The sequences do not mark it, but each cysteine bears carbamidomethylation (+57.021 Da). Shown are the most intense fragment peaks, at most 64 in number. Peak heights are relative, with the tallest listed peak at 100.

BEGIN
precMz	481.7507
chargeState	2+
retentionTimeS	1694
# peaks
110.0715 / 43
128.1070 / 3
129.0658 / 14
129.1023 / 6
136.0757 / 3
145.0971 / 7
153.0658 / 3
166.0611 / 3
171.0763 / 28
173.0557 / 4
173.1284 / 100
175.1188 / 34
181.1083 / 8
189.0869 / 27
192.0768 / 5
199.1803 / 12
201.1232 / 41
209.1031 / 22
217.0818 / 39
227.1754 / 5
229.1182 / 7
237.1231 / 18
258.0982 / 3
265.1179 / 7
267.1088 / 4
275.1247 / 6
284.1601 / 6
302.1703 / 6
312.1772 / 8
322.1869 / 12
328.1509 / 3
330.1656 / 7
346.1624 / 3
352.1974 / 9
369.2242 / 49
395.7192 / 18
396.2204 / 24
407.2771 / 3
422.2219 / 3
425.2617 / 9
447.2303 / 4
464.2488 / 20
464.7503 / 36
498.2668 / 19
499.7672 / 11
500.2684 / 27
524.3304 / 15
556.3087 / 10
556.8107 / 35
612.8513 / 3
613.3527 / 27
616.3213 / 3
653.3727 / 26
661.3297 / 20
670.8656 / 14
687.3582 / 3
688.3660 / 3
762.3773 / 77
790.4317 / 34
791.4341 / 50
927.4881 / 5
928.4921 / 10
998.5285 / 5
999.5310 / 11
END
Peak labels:
175.1188: y1+
369.2242: y3+
498.2668: y4+
661.3297: y5+
762.3773: y6+
201.1232: b2+
302.1703: b3+
352.1974: y3-NH3+
422.2219: y7-H2O++
284.1601: b3-H2O+
173.1284: a2+
136.0757: imm. Y
Leading candidate: TVTYEPPR
Estimated probability: 99%
Close rivals: none
PTMs: none; Chemical formula: C43H67N11O14; Calculated mass: 961.4869 Da; Mass error: -0.1 ppm; Bond coverage: 5 of 7; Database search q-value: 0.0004; Protein: Acetyl CoA carboxylase (A0A0F7SL53); Residues: 1817-1824
Further peaks fit a co-eluting peptide: TDIIAHHEVLHR/3 at m/z 480.93, with b2+ 217.0818, y2+ 312.1772, b3+ 330.1656, y3+ 425.2617, y4+ 524.3304, y5+ 653.3727, y6+ 790.4317, y7+ 927.4881, y8+ 998.5285

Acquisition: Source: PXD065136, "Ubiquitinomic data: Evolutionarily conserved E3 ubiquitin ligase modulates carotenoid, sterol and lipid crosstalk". Source species: Phaffia rhodozyma. Experimental condition: strain: CBS 6938; material: cells; time: 12 h culture; extract: K-ε-GG ubiquitin remnant peptide enrichment. enzyme=trypsin. Spectra were acquired by HCD fragmentation; the instrument was Q Exactive HF-X.